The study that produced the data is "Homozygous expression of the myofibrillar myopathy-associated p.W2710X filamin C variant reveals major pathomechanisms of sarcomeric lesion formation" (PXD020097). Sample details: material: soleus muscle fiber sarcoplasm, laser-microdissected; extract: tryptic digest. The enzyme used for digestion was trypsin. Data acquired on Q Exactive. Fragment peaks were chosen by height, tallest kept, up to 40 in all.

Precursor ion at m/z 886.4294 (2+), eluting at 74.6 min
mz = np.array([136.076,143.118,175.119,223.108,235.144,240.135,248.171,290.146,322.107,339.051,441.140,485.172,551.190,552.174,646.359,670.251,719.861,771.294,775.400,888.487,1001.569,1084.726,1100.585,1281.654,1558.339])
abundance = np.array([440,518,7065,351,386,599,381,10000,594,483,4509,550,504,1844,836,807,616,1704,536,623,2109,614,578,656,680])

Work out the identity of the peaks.
175.119	y1
290.146	y2
441.140	y3
670.251	y5
771.294	y6
646.359	b5
775.400	b6
888.487	b7
1001.569	b8
551.190	y4-H2O
552.174	y4-NH3
240.135	b2-NH3

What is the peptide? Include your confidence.
KQFLEELLTTQC[Trioxidation]DR (prob. 90%)